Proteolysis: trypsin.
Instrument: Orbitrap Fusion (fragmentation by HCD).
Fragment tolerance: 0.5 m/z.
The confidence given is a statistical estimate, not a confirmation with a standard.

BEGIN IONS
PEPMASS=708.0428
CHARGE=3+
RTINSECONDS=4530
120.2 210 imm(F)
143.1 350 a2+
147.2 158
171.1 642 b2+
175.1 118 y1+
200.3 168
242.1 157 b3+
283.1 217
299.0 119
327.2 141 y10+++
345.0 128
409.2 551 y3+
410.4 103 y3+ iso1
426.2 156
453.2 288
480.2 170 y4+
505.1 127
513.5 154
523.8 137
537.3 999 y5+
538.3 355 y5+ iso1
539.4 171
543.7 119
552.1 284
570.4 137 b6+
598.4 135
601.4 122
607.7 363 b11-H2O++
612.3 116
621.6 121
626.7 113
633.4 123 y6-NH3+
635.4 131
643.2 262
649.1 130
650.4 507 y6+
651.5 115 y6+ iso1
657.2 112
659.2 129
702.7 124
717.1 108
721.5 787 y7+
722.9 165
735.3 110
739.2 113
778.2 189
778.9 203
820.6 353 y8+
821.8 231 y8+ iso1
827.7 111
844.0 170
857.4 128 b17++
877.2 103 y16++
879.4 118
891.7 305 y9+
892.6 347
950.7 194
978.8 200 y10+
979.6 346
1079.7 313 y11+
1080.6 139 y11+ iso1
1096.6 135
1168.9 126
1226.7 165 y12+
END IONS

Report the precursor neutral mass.
The neutral mass is 2121.107 Da, from (m/z − 1.00728) × 3.

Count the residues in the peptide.
20 amino acid residues.

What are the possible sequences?
VAAQTVYYFTSAVALGAPHR
Probability: 0.99